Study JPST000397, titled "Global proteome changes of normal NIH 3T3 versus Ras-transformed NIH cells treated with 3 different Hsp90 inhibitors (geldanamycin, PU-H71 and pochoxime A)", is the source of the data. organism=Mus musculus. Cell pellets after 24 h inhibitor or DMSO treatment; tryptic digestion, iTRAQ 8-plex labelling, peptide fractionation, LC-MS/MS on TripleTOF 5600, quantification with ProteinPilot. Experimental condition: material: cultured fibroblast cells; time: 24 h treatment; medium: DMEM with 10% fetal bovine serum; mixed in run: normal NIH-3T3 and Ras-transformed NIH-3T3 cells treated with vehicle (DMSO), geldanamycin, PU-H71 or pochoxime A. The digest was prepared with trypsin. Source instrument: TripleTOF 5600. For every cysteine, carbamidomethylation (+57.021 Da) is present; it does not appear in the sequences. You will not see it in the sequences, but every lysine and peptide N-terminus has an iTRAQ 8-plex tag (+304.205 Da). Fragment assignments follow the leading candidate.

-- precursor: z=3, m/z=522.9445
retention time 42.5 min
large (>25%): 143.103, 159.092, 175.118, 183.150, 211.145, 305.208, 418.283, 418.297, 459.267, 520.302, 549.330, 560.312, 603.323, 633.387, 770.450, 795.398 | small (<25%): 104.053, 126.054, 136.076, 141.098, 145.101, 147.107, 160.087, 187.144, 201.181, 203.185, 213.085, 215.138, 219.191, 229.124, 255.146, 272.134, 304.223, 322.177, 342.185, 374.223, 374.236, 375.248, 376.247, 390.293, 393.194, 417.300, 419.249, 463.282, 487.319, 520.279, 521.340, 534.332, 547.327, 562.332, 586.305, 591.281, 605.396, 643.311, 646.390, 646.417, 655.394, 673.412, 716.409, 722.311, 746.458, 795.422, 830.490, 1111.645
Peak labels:
104.053 imm(M)
159.092 imm(W)
175.118 y1
376.247 b1
534.332 a2
562.332 b2
591.281 y5
722.311 y6
746.458 b4
Proposed sequence: AWIAVMSEAER
Certainty: highly likely
Elemental formula: C62[13C]7H111N18[15N]O20S; Calculated monoisotopic mass: 1565.8179 Da; Mass error: -3.9 ppm; Explained intensity: 13%; Bond coverage: 6 of 10; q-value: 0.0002